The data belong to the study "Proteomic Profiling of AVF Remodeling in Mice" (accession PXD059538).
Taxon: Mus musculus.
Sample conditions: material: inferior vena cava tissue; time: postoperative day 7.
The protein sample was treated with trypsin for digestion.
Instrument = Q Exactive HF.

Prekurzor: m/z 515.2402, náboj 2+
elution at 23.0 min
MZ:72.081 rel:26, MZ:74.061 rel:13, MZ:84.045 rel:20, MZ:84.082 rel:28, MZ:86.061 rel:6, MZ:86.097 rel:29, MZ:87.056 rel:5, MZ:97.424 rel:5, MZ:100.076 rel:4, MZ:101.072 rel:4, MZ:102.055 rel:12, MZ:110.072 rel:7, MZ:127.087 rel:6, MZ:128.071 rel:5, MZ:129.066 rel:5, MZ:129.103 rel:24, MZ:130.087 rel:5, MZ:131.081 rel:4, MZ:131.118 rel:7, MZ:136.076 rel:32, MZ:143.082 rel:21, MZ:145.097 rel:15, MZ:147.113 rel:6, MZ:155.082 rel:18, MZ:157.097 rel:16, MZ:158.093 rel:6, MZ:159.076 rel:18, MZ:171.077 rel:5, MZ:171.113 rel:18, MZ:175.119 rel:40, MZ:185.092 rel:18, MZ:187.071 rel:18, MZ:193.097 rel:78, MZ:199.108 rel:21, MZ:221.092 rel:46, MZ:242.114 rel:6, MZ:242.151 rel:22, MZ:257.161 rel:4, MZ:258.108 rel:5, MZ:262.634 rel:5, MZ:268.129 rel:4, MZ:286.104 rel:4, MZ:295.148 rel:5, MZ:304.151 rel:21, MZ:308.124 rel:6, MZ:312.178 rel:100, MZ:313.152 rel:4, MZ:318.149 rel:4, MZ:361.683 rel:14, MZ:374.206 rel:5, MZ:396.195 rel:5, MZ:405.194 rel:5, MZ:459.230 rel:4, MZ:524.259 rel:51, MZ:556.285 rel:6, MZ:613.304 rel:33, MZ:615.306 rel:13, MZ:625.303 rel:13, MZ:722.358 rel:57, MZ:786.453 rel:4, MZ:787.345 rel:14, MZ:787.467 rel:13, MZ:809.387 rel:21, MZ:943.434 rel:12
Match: GYSPTPDHR (99%)
Mods: none
Chemical formula: C44H64N14O15
Mass error: -1.7 ppm
Explained intensity: 57%
From protein: Latent-transforming growth factor beta-binding protein 1 (Ltbp1, Q8CG19)
Protein positions: 1059-1067
Precursor neutral mass: 1028.466 Da
Residues whose order the peaks leave open: G1-Y2, P6-D7
Interpreted peaks:
| m/z | ion |
|---|---|
| 74.06 | imm T |
| 110.07 | imm H |
| 136.08 | imm Y |
| 157.10 | internal SP-CO |
| 158.09 | y1-NH3 |
| 171.11 | internal PT-CO |
| 175.12 | y1 |
| 185.09 | internal SP |
| 193.10 | a2 |
| 199.11 | internal PT |
| 221.09 | b2 |
| 262.63 | y4 2+ |
| 295.15 | y2-NH3 |
| 304.15 | y5-H2O 2+ |
| 308.12 | b3 |
| 312.18 | y2 |
| 313.15 | y5 2+ |
| 361.68 | y6 2+ |
| 396.20 | y7-H2O 2+ |
| 405.19 | y7 2+ |
| 524.26 | y4 |
| 625.30 | y5 |
| 722.36 | y6 |
| 809.39 | y7 |